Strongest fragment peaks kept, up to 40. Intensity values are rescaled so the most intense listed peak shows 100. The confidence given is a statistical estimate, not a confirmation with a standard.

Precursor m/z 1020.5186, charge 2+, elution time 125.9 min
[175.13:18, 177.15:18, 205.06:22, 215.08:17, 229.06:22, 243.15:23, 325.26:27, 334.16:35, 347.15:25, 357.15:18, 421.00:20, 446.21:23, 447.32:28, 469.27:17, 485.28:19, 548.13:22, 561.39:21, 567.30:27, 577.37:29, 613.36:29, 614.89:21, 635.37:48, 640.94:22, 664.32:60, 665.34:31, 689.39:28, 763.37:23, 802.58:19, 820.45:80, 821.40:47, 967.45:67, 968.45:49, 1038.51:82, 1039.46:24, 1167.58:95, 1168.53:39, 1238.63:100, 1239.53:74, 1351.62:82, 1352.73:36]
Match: GFELELLAEAFGVSTETAR (confidence 0.99)
Molecular formula: C91H142N22O31; Calculated monoisotopic mass: 2039.0211 Da; Bonds covered: 14 of 18; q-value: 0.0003; Source protein: Cupin type-1 domain-containing protein (LOC101258989, A0A3Q7IWI5); Residues: 220-238; Species: Solanum lycopersicum
Identified fragments:
175.13 y1
347.15 y3
577.37 y5
664.32 y6
763.37 y7
820.45 y8
967.45 y9
1038.51 y10
1167.58 y11
1238.63 y12
1351.62 y13
205.06 b2
334.16 b3
447.32 b4
689.39 b6
802.58 b7
229.06 y2-NH3
177.15 a2
665.34 y6 isotope
821.40 y8 isotope
968.45 y9 isotope
1039.46 y10 isotope
1168.53 y11 isotope
1239.53 y12 isotope
1352.73 y13 isotope

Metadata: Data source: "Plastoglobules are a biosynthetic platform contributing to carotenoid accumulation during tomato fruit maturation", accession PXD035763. The sample analysed here came from Solanum lycopersicum. Sample details: strain: Micro-Tom; material: fruit plastoglobules. Protease used: trypsin. Mass spectrometer: Orbitrap Exploris 480. Fragment masses are of low resolution, good to about 0.5 m/z.